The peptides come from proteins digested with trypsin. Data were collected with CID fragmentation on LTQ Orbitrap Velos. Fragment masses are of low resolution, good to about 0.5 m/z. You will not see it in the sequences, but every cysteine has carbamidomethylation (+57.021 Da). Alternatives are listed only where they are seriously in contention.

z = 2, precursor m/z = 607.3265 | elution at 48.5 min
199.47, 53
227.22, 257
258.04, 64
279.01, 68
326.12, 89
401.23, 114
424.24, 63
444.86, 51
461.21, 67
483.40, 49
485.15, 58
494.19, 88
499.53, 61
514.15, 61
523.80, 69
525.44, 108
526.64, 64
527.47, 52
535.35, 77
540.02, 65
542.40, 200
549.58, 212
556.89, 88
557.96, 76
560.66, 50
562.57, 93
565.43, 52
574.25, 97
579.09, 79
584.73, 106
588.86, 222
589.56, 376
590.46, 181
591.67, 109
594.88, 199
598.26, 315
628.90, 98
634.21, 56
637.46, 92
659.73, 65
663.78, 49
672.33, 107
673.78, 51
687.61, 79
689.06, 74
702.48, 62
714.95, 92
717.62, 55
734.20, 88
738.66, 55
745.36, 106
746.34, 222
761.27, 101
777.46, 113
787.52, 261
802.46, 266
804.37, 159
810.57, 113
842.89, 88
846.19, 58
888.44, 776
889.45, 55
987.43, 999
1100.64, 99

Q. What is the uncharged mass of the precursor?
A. Neutral mass: 1212.638 Da; formula: (m/z − 1.00728) × 2.

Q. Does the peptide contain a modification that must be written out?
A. The answer is no.

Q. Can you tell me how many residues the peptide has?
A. 11 residues long.

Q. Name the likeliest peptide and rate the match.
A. ILVTDFSFGSK [0.99]

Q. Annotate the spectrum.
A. 987.43 y9, 888.44 y8, 598.26 p-H2O(2+), 787.52 y7, 227.22 b2, 542.40 b5, 525.44 y5, 672.33 y6, 1100.64 y10, 889.45 y8 13C, 444.86 y8(2+)